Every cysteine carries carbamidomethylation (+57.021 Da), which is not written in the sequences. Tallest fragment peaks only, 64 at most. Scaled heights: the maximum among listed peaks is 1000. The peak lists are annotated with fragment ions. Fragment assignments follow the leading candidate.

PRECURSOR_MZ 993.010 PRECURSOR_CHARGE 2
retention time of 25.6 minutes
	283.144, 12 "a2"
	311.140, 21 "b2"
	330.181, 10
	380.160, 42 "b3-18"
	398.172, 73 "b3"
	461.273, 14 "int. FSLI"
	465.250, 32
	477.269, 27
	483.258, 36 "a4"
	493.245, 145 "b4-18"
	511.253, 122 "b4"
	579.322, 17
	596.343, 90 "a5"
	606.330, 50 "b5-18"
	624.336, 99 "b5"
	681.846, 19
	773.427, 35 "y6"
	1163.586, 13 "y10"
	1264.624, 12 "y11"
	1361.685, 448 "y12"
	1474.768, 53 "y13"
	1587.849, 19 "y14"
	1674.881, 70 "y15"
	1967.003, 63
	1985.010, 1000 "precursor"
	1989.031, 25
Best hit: YFSLIPTGFADENINKR - 0.90
Modifications: none
Formula: C91H137N23O27
Theoretical neutral mass: 1984.0054 Da
Share of listed intensity explained: 92%
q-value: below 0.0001
Protein's organism: Mus musculus
Measured neutral mass: 1984.005 Da
Order not fixed by the main ion series: Y1-F2, G8-D11, E12-R17

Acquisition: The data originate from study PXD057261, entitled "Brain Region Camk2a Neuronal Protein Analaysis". The sample was sourced from Mus musculus. Brain tissue sonicated in urea/SDS lysis buffer, lipid and nucleic acid removal, pre-clearing, enrichment of azide-labelled proteins on DBCO agarose beads, digestion, desalting; nanoElute C18 25 cm, 32 min gradient, timsTOF Pro DDA-PASEF. Sample conditions: extract: BONCAT-labelled protein enrichment (DBCO beads). Proteins were cut into peptides with trypsin. The spectra were recorded on timsTOF Pro.